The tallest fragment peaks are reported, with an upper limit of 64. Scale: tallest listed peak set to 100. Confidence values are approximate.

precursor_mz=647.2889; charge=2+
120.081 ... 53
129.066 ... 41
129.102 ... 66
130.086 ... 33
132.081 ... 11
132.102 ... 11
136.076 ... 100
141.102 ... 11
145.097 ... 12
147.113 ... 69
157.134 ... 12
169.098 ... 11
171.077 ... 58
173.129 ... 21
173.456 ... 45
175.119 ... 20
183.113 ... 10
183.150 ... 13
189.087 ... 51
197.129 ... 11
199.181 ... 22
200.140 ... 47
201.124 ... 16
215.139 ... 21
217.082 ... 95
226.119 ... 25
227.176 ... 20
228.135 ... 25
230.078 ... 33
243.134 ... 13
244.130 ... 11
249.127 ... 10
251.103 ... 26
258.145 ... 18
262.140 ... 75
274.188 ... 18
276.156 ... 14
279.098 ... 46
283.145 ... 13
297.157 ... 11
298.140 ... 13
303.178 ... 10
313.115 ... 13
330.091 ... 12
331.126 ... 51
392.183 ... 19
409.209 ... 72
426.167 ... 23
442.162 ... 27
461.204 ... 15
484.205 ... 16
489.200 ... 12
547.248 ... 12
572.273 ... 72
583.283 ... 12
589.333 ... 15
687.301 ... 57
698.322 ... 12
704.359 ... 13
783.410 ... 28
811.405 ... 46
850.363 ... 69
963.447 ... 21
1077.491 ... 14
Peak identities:
- y1 +K, 147.113
- y2 +D, 262.140
- y3 +F, 409.209
- y4 +Y, 572.273
- y5 +D, 687.301
- y6 +Y, 850.363
- y7 +L, 963.447
- y8 +N, 1077.491
- b2 +TD, 217.082
- b3 +N, 331.126
- y1-H2O, 129.102
- y1-NH3, 130.086
- y2-H2O, 244.130
- y3-NH3, 392.183
- b3-H2O, 313.115
- a2, 189.087
- internal NL-CO, 200.140
- internal NL, 228.135
- internal DN, 230.078
- internal YD-CO, 251.103
- internal YD, 279.098
- internal DYF, 426.167
- internal YDY, 442.162
- Imm-F, 120.081
- Imm-Y, 136.076
Proposed sequence: TDNLYDYFDK
Chance of being right: 99%
PTMs: none
Calculated mass: 1292.5561 Da
Error: +5.5 ppm
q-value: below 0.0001
Source protein: Amidinotransferase (HMPREF0397_0388, D5RB03)
Observed mass: 1292.563 Da
Residues whose order the peaks leave open: T1-D2

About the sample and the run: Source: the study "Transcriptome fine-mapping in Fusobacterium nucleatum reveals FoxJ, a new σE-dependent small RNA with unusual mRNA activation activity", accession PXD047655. Species: Fusobacterium nucleatum subsp. nucleatum ATCC 23726. Experimental condition: strain: ATCC 23726; material: cells; genome: NZ_CP028109.1. The protease here was trypsin. The spectra come from Orbitrap Fusion, and fragmentation was by HCD.